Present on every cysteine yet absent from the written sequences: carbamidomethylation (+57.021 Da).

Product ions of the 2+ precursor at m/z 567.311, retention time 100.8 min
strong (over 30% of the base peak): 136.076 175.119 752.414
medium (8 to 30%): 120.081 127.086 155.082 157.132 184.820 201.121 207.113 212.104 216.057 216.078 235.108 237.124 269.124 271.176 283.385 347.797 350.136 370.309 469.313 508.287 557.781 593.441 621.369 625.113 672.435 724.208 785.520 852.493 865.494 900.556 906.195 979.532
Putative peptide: GPNIMLGYLR
Posterior probability: 99%
Mods: none
Monoisotopic mass: 1132.6063 Da
Protein match: Aas bifunctional protein [includes: 2-acylglycerophosphoethanolamine acyltransferase and acyl-[acyl-carrier-protein] synthetase (aas, B4EUV3)
Position in protein: 563-572
Organism: Proteus mirabilis
Neutral mass: 1132.607 Da
Matched peaks:
  136.08 imm. Y
  752.41 y6
  175.12 y1
  621.37 y5
  508.29 y4
  127.09 a2
  155.08 b2
  269.12 b3
  865.49 y7
  212.10 int PN
  979.53 y8
  271.18 y2-NH3

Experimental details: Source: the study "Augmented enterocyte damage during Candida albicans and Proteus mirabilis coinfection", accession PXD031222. The study's record names Candida albicans and Proteus mirabilis HI4320. Sample conditions: strain: HI4320; medium: KBM cell culture medium; treatment: none (unconditioned medium); time: 5 h. Peptides were generated by digestion with trypsin. Measured on Q Exactive HF.